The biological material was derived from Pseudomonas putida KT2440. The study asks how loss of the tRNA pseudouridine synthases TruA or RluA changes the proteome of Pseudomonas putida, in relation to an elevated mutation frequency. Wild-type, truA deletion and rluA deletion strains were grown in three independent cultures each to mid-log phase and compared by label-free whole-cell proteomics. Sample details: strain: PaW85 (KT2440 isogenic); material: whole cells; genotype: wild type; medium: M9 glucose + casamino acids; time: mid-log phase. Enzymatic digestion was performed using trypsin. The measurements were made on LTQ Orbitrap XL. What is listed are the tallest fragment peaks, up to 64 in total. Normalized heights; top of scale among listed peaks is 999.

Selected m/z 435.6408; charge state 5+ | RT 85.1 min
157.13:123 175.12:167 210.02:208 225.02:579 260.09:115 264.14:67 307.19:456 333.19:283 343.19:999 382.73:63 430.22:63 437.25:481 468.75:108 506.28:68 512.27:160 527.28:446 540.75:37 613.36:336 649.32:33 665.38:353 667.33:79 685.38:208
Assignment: LVRDGINAAQLSGDVPQHKR
Estimated probability: 90%
Mods: none
Elemental formula: C92H156N32O29
Share of listed intensity explained: 23%
Bonds covered: 5 of 19
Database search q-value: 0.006
Protein: ATP-dependent RNA helicase RhlB (rhlB, Q88NB7)
Taxon: Pseudomonas putida
Precursor neutral mass: 2173.168 Da
Order taken from the database: L1-L11, G13-D14, P16-K19
Marked peaks:
| m/z | ion |
|---|---|
| 175.12 | y1 +R |
| 665.38 | y5 |
| 333.19 | y5^2+ |
| 382.73 | y6^2+ +V |
| 468.75 | y8^2+ +GD |
| 512.27 | y9^2+ +S |
| 260.09 | internal-SGD |